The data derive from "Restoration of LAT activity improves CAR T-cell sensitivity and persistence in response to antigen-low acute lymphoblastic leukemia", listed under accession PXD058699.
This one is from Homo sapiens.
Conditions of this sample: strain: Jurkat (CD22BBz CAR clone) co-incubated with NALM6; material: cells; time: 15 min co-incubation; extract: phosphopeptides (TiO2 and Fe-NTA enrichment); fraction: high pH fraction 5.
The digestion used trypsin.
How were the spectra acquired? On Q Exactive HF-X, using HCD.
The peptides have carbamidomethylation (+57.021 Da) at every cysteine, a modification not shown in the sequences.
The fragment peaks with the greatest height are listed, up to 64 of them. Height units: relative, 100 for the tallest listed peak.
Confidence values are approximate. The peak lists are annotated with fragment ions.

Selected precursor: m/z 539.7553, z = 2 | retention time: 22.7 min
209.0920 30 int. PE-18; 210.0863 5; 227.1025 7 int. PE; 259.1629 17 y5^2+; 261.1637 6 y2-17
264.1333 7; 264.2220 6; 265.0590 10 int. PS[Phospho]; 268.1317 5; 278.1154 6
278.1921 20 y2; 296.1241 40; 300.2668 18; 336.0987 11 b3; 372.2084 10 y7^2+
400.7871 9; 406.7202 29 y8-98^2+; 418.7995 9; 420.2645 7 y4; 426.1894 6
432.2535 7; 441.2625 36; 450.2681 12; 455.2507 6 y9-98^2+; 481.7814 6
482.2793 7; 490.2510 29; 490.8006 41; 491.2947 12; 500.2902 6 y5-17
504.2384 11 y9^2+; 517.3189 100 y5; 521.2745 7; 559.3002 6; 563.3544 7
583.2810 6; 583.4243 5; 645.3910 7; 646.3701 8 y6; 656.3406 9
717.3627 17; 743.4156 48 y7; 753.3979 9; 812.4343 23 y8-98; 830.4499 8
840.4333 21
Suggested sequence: APS[Phospho]PEPAAPR[Label:13C(6)]
P(correct): 0.99
Alternatives: none
PTMs: phosphorylation on S3 and a heavy SILAC label on R10
Elemental formula: C37[13C]6H70N13O17P
Monoisotopic mass: 1077.4952 Da
Precursor mass error: +0.8 ppm
Backbone bonds with an ion: 6 of 9
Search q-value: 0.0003
Protein: B-cell lymphoma 3 protein (BCL3, P20749)
Protein's organism: Homo sapiens
Precursor neutral mass: 1077.496 Da
Stretches of unproven order: P2-S3, P9-R10